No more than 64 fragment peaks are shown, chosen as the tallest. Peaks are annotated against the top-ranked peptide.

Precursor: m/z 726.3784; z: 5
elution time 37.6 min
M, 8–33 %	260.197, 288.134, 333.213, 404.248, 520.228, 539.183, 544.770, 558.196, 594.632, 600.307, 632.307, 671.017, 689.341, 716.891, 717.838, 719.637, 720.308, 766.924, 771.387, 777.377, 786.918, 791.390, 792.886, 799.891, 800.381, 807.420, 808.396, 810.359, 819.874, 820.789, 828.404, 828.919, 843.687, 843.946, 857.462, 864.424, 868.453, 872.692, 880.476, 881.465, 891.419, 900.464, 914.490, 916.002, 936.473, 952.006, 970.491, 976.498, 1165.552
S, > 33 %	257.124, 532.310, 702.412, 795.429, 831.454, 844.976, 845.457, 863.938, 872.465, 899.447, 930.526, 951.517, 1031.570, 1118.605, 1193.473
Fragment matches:
* 333.213 = y(3)+ +SVK
* 404.248 = y(4)+ +A
* 532.310 = y(5)+ +Q
* 702.412 = y(7)+ +GI
* 831.454 = y(8)+ +E
* 930.526 = y(9)+ +V
* 1031.570 = y(10)+ +T
* 1118.605 = y(11)+ +S
* 766.924 = y(15)++
* 795.429 = y(16)++ +G
* 844.976 = y(17)++ +V
* 880.476 = y(18)++ +A
* 916.002 = y(19)++ +A
* 951.517 = y(20)++ +A
* 257.124 = b(3)+ +AAN
* 799.891 = b(16)++
* 863.938 = b(17)++ +K
* 899.447 = b(18)++ +A
* 970.491 = b(20)++ +AA
* 786.918 = y(16)-NH3++
* 520.228 = b(10)-NH3++
Assignment: AANFENHSGKLGATAEKAAAVGTANKSTVEGIQASVK
Confidence in the match: fairly confident
PTMs: none
Theoretical neutral mass: 3626.8653 Da
Precursor mass error: -2.7 ppm
Backbone bonds with an ion: 16 of 36
Source protein: Vinculin (VCL, P18206)

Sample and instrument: Sample species: Homo sapiens. Experimental condition: clinical group: rheumatoid arthritis; material: CD14+ monocytes; method: LC-MS/MS Q Exactive. The peptides result from digestion with trypsin. Ions fragmented via HCD.